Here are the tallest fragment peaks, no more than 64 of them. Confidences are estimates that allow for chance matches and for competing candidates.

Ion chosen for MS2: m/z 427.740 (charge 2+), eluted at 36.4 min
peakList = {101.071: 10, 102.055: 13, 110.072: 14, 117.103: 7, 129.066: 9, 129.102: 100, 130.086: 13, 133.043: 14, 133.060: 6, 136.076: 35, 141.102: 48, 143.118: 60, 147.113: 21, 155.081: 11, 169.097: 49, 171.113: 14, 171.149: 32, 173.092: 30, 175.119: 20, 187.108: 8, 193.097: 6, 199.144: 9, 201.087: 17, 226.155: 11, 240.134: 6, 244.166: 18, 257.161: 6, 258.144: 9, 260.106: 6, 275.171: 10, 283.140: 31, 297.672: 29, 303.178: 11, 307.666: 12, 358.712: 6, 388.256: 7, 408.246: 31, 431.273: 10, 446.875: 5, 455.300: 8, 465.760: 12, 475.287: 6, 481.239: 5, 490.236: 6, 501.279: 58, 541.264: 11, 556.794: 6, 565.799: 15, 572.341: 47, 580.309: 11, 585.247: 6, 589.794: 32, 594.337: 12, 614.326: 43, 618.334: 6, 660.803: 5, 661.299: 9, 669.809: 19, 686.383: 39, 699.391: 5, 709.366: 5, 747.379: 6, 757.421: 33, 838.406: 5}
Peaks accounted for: imm(Q) = 101.071; y1-H2O = 129.102; y1-NH3 = 130.086; a2 = 141.102; y1 = 147.113; b2 = 169.097; y2-H2O = 257.161; y2-NH3 = 258.144; y2 = 275.171; b3 = 283.140; y3 = 388.256; y4 = 475.287; y5 = 572.341; b6 = 580.309; y6 = 686.383; y7 = 757.421
Likeliest peptide: PANPSLQK, near certain
Elemental formula: C37H63N11O12; Monoisotopic mass: 853.4658 Da; Matched intensity: 38%; Protein match: Carbonic anhydrase 1 (Ca1, P13634); Position in protein: 153-160; Protein's organism: Mus musculus; Precursor neutral mass: 853.465 Da; Termini: one end was not made by the enzyme; Stretches of unproven order: none

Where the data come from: The sample under study is from Mus musculus. The sample: genotype: wild type; health: healthy. The proteins underwent trypsin digestion. Mass spectrometer Q Exactive HF-X, fragmentation HCD.